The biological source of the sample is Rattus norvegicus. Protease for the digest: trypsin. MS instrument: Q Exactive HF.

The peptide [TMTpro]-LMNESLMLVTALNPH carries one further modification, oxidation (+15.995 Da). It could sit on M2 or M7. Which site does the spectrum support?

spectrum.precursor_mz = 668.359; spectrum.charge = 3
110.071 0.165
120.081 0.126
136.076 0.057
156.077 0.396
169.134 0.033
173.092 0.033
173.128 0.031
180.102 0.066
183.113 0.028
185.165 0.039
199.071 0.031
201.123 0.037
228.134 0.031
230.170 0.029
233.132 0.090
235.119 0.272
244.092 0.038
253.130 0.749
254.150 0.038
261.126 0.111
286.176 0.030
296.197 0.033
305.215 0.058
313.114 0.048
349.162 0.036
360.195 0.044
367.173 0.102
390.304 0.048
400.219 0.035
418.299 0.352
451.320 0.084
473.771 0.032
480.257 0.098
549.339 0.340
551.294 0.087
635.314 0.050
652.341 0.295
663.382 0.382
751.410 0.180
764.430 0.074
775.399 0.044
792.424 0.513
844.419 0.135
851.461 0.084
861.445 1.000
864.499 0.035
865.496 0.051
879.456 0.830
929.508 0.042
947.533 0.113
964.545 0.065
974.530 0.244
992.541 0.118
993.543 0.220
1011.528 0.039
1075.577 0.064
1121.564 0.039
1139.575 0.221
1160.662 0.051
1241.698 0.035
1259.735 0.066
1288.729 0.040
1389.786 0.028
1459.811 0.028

Putting the modification on M7 matches b3+ at 663.382, b4+ at 792.424 and b5+ at 879.456; putting it on M2 does not. The answer is M7, corresponding to [TMTpro]-LMNESLM[Oxidation]LVTALNPH.

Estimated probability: 0.99
Fragment annotation: immonium H = 110.071, y1+ = 156.077, TA internal = 173.092, SL-CO internal = 173.128, SL-H2O internal = 183.113, SL internal = 201.123, LN internal = 228.134, LM[Oxidation]-CO internal = 233.132, y2-H2O+ = 235.119, NE internal = 244.092, y2+ = 253.130, LM[Oxidation] internal = 261.126, TAL internal = 286.176, tag ion = 305.215, y3-H2O+ = 349.162, M[Oxidation]LV internal = 360.195, y3+ = 367.173, a1+ = 390.304, TALN internal = 400.219, b1+ = 418.299, y4+ = 480.257, b2+ = 549.339, y5+ = 551.294, y6-NH3+ = 635.314, y6+ = 652.341, b3+ = 663.382, y7+ = 751.410, a4+ = 764.430, b4-NH3+ = 775.399, b4+ = 792.424, a5+ = 851.461, b5-H2O+ = 861.445, y8+ = 864.499, b5+ = 879.456, y9-CH4SO+ = 947.533, a6+ = 964.545, b6-H2O+ = 974.530, b6+ = 992.541, y9+ = 1011.528, b7-CH4SO+ = 1075.577, b7-H2O+ = 1121.564, b7+ = 1139.575, b11-CH4SO+ = 1459.811